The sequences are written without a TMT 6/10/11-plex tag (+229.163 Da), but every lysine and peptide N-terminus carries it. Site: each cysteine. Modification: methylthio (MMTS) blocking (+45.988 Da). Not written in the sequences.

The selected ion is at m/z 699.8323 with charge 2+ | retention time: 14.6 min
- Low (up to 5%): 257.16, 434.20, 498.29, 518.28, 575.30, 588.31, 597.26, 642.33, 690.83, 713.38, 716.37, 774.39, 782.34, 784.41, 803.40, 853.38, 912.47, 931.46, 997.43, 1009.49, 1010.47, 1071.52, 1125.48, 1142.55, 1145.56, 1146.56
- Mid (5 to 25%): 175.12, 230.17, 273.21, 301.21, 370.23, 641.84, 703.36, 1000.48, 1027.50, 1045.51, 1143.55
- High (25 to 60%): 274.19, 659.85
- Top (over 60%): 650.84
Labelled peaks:
175.12 → y1
230.17 → whole tag
257.16 → y2-17
273.21 → a1
274.19 → y2
301.21 → b1
370.23 → b2-98
498.29 → b3-98
588.31 → y5
650.84 → p-98^2
690.83 → p-18^2
713.38 → b5-98
716.37 → y6
784.41 → b6-98
803.40 → y7
912.47 → b7-98
931.46 → y8
1000.48 → y9-98
1027.50 → b8-98
1125.48 → b8
First choice: AS(+79.97)QSQAQDVR
Conf.: high
Modifications: phosphorylation on S2; Error: -0.2 ppm; Matched intensity: 66%; Backbone bonds with an ion: 7 of 9; Precursor neutral mass: 1397.650 Da; Residues whose order the peaks leave open: A6-D8

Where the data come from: The sample originates from Mus musculus. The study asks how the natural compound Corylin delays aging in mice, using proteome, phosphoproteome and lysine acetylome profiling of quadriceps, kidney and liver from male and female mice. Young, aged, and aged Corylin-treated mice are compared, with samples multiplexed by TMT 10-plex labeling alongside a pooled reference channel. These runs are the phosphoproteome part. Sample details: strain: C57BL/6J; material: quadriceps muscle; extract: TiO2 phosphopeptide enrichment (acetyl-lysine flow-through); sex: male; mixed groups: young, aged, aged + Corylin, pooled reference. The protease here was trypsin. Which instrument? Orbitrap Fusion Lumos.